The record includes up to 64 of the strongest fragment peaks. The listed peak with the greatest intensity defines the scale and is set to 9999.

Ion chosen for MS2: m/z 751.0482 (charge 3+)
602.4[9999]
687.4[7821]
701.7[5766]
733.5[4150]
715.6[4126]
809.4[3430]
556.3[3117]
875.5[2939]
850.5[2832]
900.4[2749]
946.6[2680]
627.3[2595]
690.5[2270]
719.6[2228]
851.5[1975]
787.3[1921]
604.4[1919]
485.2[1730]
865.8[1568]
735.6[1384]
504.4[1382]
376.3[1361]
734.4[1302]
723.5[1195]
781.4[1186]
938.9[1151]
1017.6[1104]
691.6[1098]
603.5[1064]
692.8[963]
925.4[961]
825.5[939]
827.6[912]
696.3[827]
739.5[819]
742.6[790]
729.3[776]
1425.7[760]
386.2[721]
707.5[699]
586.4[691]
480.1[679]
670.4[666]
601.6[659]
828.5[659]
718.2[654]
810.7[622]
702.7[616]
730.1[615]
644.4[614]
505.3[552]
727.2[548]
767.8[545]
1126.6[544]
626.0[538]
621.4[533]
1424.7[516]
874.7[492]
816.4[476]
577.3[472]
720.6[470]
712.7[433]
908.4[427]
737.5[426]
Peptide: (tmt)-SLFTGN(deam)GPC(cam)EMHSVQK(tmt)
ID confidence: secure, 98%
Lower-ranked matches: none
PTMs: a TMT 6/10/11-plex tag on the N-terminus, deamidation on N6, carbamidomethylation on C9 and a TMT 6/10/11-plex tag on K16; Chemical formula: C91[13C]8H157N23[15N]2O30S2; Theoretical neutral mass: 2250.1179 Da; Mass error: +2.2 ppm; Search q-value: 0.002; Protein's organism: Homo sapiens; Precursor neutral mass: 2250.123 Da; Stretches of unproven order: S1-F3, G7-E10, S13-V14
Assigned peaks:
m/z 376.3: y1
m/z 480.1: y6^2
m/z 504.4: y2
m/z 505.3: y2 iso1
m/z 577.3: b3
m/z 586.4: y3-NH3
m/z 690.5: y4
m/z 691.6: y4 iso1
m/z 701.7: y10^2
m/z 707.5: a5
m/z 735.6: b5
m/z 781.4: b12^2
m/z 787.3: y12^2
m/z 827.6: y5
m/z 850.5: b6
m/z 851.5: b6 iso1
m/z 874.7: b14^2
m/z 938.9: b15^2
m/z 1424.7: b11

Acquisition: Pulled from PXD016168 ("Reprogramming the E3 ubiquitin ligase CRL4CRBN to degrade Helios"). The sample was prepared from Homo sapiens. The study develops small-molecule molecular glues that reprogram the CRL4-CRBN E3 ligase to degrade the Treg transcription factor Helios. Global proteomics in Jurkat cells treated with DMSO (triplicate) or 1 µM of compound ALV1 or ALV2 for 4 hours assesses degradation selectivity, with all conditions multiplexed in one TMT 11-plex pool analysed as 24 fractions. Experimental condition: run type: fraction series; strain: Jurkat; material: cells; health: T-cell acute lymphoblastic leukemia cell line; time: 4 hours; tmt channels: vehicle (DMSO) x3, ALV1 1 µM, ALV2 1 µM; fraction: 13. The protease used was trypsin. Note that the data were acquired on Orbitrap Fusion Lumos with CID fragmentation. MS2 resolution: low (0.5 m/z tolerance).